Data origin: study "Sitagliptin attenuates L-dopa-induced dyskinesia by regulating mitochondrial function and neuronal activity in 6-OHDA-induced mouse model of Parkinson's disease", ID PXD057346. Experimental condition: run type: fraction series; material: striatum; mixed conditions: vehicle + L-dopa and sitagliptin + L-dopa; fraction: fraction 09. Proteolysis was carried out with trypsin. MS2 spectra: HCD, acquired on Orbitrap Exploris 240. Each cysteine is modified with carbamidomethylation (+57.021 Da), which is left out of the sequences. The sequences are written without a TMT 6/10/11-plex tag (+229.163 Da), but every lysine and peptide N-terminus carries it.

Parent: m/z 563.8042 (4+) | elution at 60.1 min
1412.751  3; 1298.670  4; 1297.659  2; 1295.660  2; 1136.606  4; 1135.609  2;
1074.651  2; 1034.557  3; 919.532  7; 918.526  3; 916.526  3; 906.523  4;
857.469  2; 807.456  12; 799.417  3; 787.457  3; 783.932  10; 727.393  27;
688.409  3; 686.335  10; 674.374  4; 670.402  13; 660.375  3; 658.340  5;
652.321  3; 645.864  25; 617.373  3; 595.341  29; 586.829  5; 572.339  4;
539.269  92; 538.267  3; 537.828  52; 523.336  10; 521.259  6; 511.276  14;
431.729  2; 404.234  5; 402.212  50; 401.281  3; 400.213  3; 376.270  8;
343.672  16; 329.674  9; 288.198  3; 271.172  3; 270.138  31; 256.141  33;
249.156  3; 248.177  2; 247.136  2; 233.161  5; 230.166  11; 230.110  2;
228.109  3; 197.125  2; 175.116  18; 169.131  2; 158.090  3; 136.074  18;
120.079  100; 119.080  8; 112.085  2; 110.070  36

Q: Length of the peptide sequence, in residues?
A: 15 residues long.

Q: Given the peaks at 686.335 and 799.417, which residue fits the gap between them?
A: Gap: 113.082 | Match: leucine or isoleucine (L/I) | Residue mass: 113.084

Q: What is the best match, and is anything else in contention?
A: GDHFLYTN[+0.9840]GKCVILR - almost certain, 99%

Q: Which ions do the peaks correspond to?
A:
ion	m/z
y1+	175.116
y2+	288.198
y3+	401.281
y5+	660.375
y7+	1074.651
y7++	537.828
y8++	595.341
y9++	645.864
y10++	727.393
y11++	783.932
y12++	857.469
b2+	402.212
b3+	539.269
b3++	270.138
b4+	686.335
b4++	343.672
b5+	799.417
b5++	400.213
y1-NH3+	158.090
y2-NH3+	271.172
y8-NH3++	586.829
b3-H2O+	521.259
a3+	511.276
a4+	658.340
int(GKCV)	674.374
immonium H	110.070
immonium R-NH3	112.085
immonium F	120.079
immonium Y	136.074
tag ion	230.166